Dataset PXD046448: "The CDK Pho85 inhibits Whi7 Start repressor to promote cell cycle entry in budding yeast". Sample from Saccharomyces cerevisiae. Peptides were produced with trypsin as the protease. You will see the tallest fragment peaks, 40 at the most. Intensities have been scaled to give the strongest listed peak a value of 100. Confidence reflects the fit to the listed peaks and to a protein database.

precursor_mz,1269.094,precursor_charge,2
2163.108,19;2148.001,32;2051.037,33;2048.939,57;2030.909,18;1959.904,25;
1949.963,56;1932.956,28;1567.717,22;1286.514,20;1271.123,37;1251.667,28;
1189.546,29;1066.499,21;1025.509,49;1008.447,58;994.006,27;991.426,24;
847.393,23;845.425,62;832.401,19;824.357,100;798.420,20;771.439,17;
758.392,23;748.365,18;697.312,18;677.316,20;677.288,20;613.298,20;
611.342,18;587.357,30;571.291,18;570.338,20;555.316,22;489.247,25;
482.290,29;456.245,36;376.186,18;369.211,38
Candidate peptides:
* SKNAEM[Oxidation]FPSPT[Phospho]PPLVSPTAVIEE | good
Formula: C109H174N25O40PS
Intensity explained: 53%
Measured neutral mass: 2536.173 Da
Peptide ends: one end was not made by the enzyme
Peak assignments: int PTAV (369.211); y4 (489.247); int PTAVIE (611.342); b6 (677.288); b14-H3PO4++ (748.365); y7 (758.392); b7 (824.357); y8 (845.425); b9-NH3 (991.426); b9 (1008.447); b20-H3PO4++ (1025.509); y12 (1251.667); b11 (1286.514); b18-H2O (1959.904); b19-H2O (2030.909); b19 (2048.939); b20 (2148.001); b21-H3PO4 (2163.108)